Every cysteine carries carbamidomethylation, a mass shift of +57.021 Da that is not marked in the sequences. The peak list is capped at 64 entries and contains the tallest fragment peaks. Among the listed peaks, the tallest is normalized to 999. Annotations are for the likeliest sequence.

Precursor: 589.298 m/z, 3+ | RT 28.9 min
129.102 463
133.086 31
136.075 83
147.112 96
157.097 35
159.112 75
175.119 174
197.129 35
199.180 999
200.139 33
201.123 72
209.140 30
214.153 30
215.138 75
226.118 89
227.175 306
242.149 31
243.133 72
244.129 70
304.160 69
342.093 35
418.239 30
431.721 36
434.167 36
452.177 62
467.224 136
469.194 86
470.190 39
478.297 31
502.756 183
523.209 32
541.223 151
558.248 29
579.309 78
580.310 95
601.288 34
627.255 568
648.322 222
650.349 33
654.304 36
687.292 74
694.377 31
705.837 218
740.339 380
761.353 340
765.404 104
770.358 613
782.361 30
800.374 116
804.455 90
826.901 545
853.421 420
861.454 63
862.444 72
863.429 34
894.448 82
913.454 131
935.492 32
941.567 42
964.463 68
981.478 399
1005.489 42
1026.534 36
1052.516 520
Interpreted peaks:
| m/z | ion |
|---|---|
| 136.075 | imm(Y) |
| 175.119 | y1 |
| 199.180 | a2 |
| 200.139 | int KA |
| 214.153 | int QL-CO |
| 215.138 | int LE-CO |
| 227.175 | b2 |
| 242.149 | int QL |
| 243.133 | int LE |
| 244.129 | int DK |
| 304.160 | y2 |
| 467.224 | y3 |
| 627.255 | y4 |
| 648.322 | y10++ |
| 705.837 | y11++ |
| 740.339 | y5 |
| 761.353 | y12-H2O++ |
| 770.358 | y12++ |
| 826.901 | y13++ |
| 853.421 | y6 |
| 913.454 | b8 |
| 981.478 | y7 |
| 1026.534 | b9 |
| 1052.516 | y8 |
Leading candidate: ILEDDKAQLICYER
Probability: 0.99
Calculated mass: 1764.8716 Da
Explained intensity: 70%
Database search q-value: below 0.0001
Source protein: CYTH domain-containing protein (NEZAVI_LOCUS13029, A0A9P0HML7)
Position in protein: 53-66
Taxon: Nezara viridula
Stretches of unproven order: D5-K6

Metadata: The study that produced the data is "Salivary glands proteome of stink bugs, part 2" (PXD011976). The sample was taken from Nezara viridula. Recorded for this sample: material: salivary glands; sex and stage: mature female; extract: soluble protein extract, trypsin digest. Proteolysis: trypsin. Which instrument? Q Exactive Plus.